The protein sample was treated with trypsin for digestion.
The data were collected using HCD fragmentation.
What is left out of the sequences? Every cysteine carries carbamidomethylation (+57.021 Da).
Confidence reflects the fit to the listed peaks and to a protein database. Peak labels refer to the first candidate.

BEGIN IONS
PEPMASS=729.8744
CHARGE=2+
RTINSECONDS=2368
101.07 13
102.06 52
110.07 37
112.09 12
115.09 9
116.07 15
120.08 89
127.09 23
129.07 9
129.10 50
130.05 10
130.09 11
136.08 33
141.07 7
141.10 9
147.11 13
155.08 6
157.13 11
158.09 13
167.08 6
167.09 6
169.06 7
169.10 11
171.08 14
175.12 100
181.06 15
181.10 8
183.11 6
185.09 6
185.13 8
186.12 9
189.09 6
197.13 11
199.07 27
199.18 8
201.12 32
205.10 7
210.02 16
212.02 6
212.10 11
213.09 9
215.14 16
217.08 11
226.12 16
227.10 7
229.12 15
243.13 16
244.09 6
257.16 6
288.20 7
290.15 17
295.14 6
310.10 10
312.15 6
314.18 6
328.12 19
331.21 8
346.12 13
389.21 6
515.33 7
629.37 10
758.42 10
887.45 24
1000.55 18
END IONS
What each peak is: y1 +R = 175.12, y3 +GV = 331.21, y5 +AL = 515.33, y6 +N = 629.37, y7 +E = 758.42, y8 +E = 887.45, y9 +I = 1000.55, b2 +ES = 217.08, b3 +E = 346.12, y1-NH3 = 158.09, y2-NH3 = 257.16, y3-NH3 = 314.18, b2-H2O = 199.07, b3-H2O = 328.12, a1 = 102.06, a2 = 189.09, immonium R-NH3 = 112.09
Best candidate: ESELIEENALGVR
Chance of being right: 0.99
Modifications: none | Chemical formula: C61H103N17O24 | Mass error: -1.3 ppm | Matched intensity: 34% | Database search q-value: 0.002 | Neutral mass: 1457.734 Da | Order taken from the database: E1-S2, A9-L10, G11-V12